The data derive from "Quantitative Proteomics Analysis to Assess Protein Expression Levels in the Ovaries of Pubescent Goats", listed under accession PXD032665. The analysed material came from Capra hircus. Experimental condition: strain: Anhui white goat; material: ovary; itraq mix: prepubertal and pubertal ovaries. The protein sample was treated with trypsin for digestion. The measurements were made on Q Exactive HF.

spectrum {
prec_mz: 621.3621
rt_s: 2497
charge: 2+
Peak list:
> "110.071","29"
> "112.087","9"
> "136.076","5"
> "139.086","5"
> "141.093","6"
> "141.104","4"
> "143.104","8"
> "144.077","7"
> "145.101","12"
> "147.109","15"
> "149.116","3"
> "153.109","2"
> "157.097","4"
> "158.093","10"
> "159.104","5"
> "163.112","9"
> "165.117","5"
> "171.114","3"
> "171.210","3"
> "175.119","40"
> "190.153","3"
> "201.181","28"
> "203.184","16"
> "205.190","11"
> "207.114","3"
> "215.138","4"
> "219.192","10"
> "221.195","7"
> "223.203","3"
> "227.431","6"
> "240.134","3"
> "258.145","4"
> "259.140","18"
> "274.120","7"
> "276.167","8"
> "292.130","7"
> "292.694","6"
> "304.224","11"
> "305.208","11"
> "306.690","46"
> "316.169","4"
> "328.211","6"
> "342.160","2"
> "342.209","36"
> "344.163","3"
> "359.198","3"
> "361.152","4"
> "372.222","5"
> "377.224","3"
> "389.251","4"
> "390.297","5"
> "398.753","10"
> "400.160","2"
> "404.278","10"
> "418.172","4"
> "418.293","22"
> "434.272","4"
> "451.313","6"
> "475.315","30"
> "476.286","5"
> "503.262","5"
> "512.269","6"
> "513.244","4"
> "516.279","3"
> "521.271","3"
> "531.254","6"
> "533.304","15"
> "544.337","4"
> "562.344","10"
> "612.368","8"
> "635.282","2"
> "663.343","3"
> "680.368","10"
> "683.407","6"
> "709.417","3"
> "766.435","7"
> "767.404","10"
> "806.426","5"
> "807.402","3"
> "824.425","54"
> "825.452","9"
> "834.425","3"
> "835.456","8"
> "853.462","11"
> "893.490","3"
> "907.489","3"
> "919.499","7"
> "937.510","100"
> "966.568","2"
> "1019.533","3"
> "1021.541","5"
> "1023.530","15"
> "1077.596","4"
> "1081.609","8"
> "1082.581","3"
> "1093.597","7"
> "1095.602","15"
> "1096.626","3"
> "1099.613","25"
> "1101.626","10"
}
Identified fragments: 175.119 = y1+ +R, 276.167 = y2+ +T, 389.251 = y3+ +I, 476.286 = y4+ +S, 533.304 = y5+ +G, 680.368 = y6+ +F, 767.404 = y7+ +S, 824.425 = y8+ +G, 418.293 = b1+ +[+304.2054]-L, 475.315 = b2+ +G, 562.344 = b3+ +S, 709.417 = b4+ +F, 766.435 = b5+ +G, 853.462 = b6+ +S, 966.568 = b7+ +I, 158.093 = y1-NH3+, 259.140 = y2-NH3+, 372.222 = y3-NH3+, 516.279 = y5-NH3+, 258.145 = y5-H2O++, 663.343 = y6-NH3+, 806.426 = y8-H2O+, 807.402 = y8-NH3+, 544.337 = b3-H2O+, 835.456 = b6-H2O+, 390.297 = a1+, 274.120 = internal GSF-H2O, 292.130 = internal GSF, 112.087 = imm R-NH3
Possible identities:
1. [+304.2054]-LGSFGSITR (99%)
Mods: an iTRAQ 8-plex tag on the N-terminus | Precursor mass error: +1.1 ppm | Matched intensity: 33% | Cleavages seen: 8 of 8 | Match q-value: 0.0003 | Protein: Filamin C (FLNC, A0A452FH25)